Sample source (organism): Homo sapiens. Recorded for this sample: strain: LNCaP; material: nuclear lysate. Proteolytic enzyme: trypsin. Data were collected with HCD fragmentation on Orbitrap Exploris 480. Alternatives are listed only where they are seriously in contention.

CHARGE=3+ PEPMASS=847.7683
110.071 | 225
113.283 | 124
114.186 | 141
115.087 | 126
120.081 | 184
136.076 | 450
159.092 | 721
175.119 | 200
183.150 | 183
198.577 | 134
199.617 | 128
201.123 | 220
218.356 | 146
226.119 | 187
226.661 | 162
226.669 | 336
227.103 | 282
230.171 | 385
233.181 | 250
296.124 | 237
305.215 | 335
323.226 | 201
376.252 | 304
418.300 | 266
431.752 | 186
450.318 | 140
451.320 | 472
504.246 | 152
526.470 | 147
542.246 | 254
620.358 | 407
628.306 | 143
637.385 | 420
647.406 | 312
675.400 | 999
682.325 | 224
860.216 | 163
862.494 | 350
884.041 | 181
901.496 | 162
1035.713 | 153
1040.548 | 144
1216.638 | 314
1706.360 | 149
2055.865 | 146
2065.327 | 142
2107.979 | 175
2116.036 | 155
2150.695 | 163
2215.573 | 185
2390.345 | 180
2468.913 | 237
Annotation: {"451.320": "y1", "637.385": "y3", "862.494": "y5", "431.752": "y5(2+)", "376.252": "b1", "675.400": "b4", "901.496": "b6", "1216.638": "b9", "620.358": "y3-NH3", "647.406": "a4", "542.246": "PESID internal", "136.076": "immonium Y", "159.092": "immonium W", "305.215": "whole tag"}
Sequence: [+304.2071]-AIGEPESIDWYNPQGEK[+304.2071]
Estimated confidence: 90%
Alternatives: none
Modifications: a TMTpro tag on the N-terminus and a TMTpro tag on K17
Chemical formula: C102[13C]14H175N23[15N]4O36
Calculated monoisotopic mass: 2540.3044 Da
Share of listed intensity explained: 44%
Bond coverage: 7 of 16
Organism: Homo sapiens